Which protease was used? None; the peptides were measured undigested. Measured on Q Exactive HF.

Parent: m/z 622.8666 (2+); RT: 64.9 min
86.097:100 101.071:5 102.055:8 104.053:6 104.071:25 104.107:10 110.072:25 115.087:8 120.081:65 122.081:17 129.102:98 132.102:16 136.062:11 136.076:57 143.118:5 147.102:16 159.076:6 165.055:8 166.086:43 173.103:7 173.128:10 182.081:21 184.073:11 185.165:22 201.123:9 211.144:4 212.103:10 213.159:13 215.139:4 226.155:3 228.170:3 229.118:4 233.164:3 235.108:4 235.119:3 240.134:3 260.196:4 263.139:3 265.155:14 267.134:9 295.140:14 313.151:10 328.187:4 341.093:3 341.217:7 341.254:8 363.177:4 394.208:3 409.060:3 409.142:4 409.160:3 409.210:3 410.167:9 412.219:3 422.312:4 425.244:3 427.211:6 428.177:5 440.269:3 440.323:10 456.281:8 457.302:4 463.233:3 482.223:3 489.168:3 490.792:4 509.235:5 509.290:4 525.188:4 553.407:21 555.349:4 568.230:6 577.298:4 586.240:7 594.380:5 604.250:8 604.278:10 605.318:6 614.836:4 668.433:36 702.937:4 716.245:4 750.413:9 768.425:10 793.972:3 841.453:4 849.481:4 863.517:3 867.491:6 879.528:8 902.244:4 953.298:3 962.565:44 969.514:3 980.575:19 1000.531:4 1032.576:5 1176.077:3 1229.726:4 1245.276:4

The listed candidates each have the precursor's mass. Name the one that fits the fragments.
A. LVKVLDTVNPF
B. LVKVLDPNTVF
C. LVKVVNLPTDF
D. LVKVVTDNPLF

B fits best. Ion matches (b and y): 9 for A, 13 for B, 5 for C and 5 for D.

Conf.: confident
Peak assignments:
ion	m/z
y1	166.086
y2	265.155
y5	577.298
y9	1032.576
b2	213.159
b3	341.254
b4	440.323
b5	553.407
b6	668.433
b8	879.528
b8++	440.269
b9	980.575
b9++	490.792
b4-H2O	422.312
b9-H2O	962.565
a2	185.165
PNT-H2O internal	295.140
PNT internal	313.151
VLD internal	328.187
PNTV internal	412.219
DPNT internal	428.177
KVLD internal	456.281
Imm-L/I	86.097
Imm-F	120.081